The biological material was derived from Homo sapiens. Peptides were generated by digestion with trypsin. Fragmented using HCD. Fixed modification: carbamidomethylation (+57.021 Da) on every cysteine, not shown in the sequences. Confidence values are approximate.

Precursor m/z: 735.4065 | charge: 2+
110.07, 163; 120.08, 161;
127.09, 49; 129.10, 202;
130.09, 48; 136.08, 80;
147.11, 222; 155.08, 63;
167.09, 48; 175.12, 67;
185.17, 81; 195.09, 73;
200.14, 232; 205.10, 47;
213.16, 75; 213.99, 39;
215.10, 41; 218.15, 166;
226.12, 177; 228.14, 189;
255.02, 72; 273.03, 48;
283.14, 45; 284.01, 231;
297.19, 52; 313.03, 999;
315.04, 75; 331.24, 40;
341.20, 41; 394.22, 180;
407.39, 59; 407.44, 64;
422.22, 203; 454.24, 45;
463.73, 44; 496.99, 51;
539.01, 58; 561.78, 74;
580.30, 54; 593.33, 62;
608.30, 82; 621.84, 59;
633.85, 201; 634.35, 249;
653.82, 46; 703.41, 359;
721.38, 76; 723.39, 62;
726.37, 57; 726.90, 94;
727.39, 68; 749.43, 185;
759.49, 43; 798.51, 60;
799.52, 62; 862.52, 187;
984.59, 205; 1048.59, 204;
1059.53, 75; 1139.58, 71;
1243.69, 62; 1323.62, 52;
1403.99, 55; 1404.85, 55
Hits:
- NLGHWLGM(ox)ITLAK - high, 99%
Modified residues: oxidation on M8; Matched intensity: 47%; Protein: CCR4-NOT transcription complex subunit 1 (CNOT1, A5YKK6); Species: Homo sapiens; Precursor neutral mass: 1468.798 Da; Residues the ladder does not order: N1-L2, G7-T10
What each peak is:
| m/z | ion |
|---|---|
| 110.07 | immonium H |
| 129.10 | y1-H2O |
| 130.09 | y1-NH3 |
| 147.11 | y1 |
| 200.14 | a2 |
| 218.15 | y2 |
| 228.14 | b2 |
| 331.24 | y3 |
| 394.22 | a4 |
| 422.22 | b4 |
| 561.78 | b10-NH3^2 |
| 580.30 | a5 |
| 593.33 | y10^2 |
| 608.30 | b5 |
| 621.84 | y11^2 |
| 703.41 | prec-CH4SO^2 |
| 721.38 | b6 |
| 726.90 | prec-NH3^2 |
| 749.43 | y7 |
| 798.51 | y8-CH4SO |
| 799.52 | y8-CH4SO+i |
| 862.52 | y8 |
| 984.59 | y9-CH4SO |
| 1048.59 | y9 |
| 1139.58 | b10 |